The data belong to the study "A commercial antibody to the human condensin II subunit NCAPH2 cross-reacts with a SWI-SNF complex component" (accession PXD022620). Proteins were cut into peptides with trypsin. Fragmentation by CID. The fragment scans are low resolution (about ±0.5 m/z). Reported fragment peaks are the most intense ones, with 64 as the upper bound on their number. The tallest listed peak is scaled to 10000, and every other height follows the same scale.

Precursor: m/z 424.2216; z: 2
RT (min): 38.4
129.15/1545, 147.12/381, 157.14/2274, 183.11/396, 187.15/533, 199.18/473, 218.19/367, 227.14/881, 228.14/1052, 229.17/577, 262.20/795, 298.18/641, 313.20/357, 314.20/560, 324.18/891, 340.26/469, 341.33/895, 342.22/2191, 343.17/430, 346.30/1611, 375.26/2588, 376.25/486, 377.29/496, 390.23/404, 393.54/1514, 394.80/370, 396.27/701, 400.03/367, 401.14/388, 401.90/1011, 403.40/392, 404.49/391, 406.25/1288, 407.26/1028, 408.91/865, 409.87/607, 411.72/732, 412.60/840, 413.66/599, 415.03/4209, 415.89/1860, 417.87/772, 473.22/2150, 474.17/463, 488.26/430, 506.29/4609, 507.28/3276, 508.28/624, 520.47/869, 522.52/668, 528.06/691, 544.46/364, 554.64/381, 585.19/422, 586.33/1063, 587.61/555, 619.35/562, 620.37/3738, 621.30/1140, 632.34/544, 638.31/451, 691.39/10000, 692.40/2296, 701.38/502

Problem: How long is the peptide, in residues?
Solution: 7 residues long.

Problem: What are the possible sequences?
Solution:
1. INNMLDK	95%

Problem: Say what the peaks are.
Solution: y1-H2O (129.15), y1 (147.12), b2 (228.14), y2 (262.20), a3 (314.20), b3-H2O (324.18), b3 (342.22), y3 (375.26), y3 isotope (376.25), parent-H2O++ (415.03), b4 (473.22), b4 isotope (474.17), y4-H2O (488.26), y4 (506.29), b5 (586.33), y5 (620.37), y5 isotope (621.30), b6 (701.38)

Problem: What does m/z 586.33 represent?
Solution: m/z 586.33 is assigned as b5, that is, the first 5 residues (INNML), charge 1+.

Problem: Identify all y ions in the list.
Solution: y1, y2, y3, y4 and y5.